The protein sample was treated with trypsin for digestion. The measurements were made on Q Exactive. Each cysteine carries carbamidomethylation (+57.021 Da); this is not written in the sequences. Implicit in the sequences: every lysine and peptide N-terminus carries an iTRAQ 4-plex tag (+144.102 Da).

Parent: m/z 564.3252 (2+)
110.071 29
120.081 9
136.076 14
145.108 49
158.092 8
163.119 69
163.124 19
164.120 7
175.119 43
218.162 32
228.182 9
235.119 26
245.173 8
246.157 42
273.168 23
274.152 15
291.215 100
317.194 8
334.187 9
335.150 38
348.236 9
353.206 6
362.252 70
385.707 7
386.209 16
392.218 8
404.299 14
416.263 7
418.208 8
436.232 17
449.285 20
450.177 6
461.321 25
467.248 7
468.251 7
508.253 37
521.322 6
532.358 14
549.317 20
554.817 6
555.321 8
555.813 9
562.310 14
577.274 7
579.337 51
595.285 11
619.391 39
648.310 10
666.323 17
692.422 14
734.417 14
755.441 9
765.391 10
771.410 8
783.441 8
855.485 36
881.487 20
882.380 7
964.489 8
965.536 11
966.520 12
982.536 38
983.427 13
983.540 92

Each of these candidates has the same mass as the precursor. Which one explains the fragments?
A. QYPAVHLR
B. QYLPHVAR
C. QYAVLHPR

Answer: B, QYLPHVAR.

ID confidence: 90%
Peaks accounted for:
110.071 → immonium H
136.076 → immonium Y
145.108 → intact tag
158.092 → y1-NH3+
175.119 → y1+
245.173 → a1+
246.157 → y2+
273.168 → b1+
334.187 → internal PHV
392.218 → b5++
436.232 → b2+
521.322 → a3+
549.317 → b3+
555.321 → precursor-H2O++
555.813 → precursor-NH3++
562.310 → y5-NH3+
579.337 → y5+
692.422 → y6+
855.485 → y7+
Probably co-isolated: TFDSAVAK (2+, m/z 563.82): y1+ 291.215, y2+ 362.252, y3+ 461.321, b3+ 508.253, y4+ 532.358, b4+ 595.285, y5+ 619.391, b5+ 666.323, y6+ 734.417, b6+ 765.391, y7+ 881.487